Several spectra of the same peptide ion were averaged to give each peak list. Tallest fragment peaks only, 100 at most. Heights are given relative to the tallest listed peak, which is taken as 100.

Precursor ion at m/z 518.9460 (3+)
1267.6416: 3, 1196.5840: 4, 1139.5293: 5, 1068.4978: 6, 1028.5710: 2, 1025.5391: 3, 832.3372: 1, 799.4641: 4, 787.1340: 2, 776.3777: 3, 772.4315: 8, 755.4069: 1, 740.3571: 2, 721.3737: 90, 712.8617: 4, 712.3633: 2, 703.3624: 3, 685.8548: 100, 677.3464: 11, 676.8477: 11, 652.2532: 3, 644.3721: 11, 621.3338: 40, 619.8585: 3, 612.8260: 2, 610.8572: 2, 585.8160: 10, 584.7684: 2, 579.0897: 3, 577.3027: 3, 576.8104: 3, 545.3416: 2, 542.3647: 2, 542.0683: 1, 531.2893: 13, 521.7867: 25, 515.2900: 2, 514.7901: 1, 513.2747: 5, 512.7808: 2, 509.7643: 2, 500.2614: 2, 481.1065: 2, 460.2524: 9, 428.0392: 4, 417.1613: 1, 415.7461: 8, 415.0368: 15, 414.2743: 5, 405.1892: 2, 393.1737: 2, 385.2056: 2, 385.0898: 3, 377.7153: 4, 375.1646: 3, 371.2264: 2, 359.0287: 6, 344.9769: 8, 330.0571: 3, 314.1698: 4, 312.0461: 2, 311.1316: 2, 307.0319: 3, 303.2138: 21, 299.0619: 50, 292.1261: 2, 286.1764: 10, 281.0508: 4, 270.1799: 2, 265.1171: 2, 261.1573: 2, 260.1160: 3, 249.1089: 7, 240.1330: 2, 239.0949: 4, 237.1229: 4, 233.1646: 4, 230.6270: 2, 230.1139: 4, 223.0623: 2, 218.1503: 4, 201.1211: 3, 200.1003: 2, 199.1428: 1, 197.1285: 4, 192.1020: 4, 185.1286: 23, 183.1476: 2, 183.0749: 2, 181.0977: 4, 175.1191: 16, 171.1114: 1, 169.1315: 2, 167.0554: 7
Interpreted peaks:
* 175.12 = y1
* 185.13 = b2
* 200.10 = int(AQ)
* 286.18 = a3
* 303.21 = y2
* 314.17 = b3
* 371.23 = int(IEK)
* 385.21 = b4
* 415.75 = y6++
* 512.78 = y8-H2O++
* 521.79 = y8++
* 545.34 = y4
* 576.81 = y9-H2O++
* 577.30 = y9-NH3++
* 585.82 = y9++
* 612.83 = y10-NH3++
* 621.33 = y10++
* 676.85 = y11-H2O++
* 677.35 = y11-NH3++
* 685.85 = y11++
* 712.36 = y12-H2O++
* 712.86 = y12-NH3++
* 721.37 = y12++
* 740.36 = int(PDREIE)
* 1025.54 = y8-NH3
Leading candidate: LAEAQPDREIEKR
Posterior probability: 99%
Chemical formula: C65H111N21O23 | Calculated monoisotopic mass: 1553.8162 Da | Protein's organism: Escherichia coli

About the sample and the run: Source species: Escherichia coli. Acquired with HCD fragmentation.